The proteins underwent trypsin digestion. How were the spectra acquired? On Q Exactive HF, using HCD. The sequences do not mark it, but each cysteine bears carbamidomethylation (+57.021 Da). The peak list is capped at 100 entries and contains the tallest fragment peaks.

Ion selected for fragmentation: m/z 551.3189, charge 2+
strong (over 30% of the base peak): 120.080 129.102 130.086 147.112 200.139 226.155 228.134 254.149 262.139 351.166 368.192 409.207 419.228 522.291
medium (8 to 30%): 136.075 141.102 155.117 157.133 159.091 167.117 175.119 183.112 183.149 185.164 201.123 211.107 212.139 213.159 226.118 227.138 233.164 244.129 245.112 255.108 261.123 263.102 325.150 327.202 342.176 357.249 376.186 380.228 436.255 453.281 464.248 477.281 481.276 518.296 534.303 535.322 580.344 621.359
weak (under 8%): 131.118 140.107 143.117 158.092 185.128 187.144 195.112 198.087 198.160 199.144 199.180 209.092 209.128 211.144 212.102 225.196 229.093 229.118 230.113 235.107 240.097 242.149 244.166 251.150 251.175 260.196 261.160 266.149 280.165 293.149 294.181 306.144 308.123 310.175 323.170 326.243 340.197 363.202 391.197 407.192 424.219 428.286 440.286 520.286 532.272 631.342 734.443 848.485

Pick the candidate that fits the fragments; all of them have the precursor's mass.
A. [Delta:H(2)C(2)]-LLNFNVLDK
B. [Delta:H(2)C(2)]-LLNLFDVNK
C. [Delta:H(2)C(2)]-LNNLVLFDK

(C)
How many b and y ions does each candidate match? 3 for A, 3 for B and 12 for C.

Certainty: highly likely
Peak labels:
120.080	immonium F
262.139	y2
368.192	b3
147.112	y1
254.149	b2
129.102	y1-H2O
409.207	y3
226.155	a2
200.139	internal NL-CO
130.086	y1-NH3
522.291	y4
228.134	internal NL
351.166	b3-NH3
327.202	internal NLV
481.276	b4
621.359	y5
213.159	internal LV
185.164	internal LV-CO
453.281	a4
244.129	y2-H2O
376.186	internal LFD
233.164	internal LF-CO
580.344	b5
263.102	internal FD
245.112	y2-NH3
464.248	b4-NH3
342.176	internal NNL
848.485	y7
235.107	internal FD-CO
261.160	internal LF
340.197	a3
391.197	y3-H2O
326.243	internal LVL
229.093	internal NN
734.443	y6
440.286	internal NLVL
140.107	b1